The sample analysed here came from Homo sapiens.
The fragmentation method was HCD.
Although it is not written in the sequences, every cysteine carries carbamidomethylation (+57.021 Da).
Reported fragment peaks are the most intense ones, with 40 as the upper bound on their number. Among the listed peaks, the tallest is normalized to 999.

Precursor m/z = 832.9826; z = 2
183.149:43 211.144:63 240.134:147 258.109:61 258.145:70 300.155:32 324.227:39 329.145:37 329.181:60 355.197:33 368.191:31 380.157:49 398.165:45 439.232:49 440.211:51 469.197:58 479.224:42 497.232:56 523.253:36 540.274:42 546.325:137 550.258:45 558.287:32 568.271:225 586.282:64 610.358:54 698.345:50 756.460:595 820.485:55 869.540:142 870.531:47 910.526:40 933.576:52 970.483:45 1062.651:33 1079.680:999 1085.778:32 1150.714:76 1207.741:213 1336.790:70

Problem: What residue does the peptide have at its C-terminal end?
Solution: Lysine (K).

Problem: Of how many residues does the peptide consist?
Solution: Residue count: 17.

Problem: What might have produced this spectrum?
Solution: GTVAEGAPIIPISAQLK - 99%

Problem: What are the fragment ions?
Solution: 1079.680: y10, 756.460: y7, 568.271: b7-H2O, 1207.741: y12, 240.134: b3-H2O, 869.540: y8, 546.325: y5, 1150.714: y11, 1336.790: y13, 258.145: b3, 586.282: b7, 211.144: internal PI, 258.109: internal AEG, 329.181: b4, 497.232: b6-H2O, 610.358: internal PISAQL, 440.211: b5-H2O, 183.149: internal PI-CO, 324.227: internal PII, 329.145: internal AEGA, 1062.651: y10-NH3, 300.155: internal VAE, 558.287: a7

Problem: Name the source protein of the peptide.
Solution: Eukaryotic translation initiation factor 2 subunit 3B (EIF2S3B, Q2VIR3), residues 213 to 229 (other genes whose proteins hold it: 1).

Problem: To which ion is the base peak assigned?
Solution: The m/z 1079.680 peak is y10, meaning the last 10 residues (PIIPISAQLK), charge 1+.

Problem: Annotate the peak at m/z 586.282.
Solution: The peak at m/z 586.282 belongs to b7, i.e. the first 7 residues (GTVAEGA), charge 1+.

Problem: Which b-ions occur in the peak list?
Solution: b3, b4 and b7.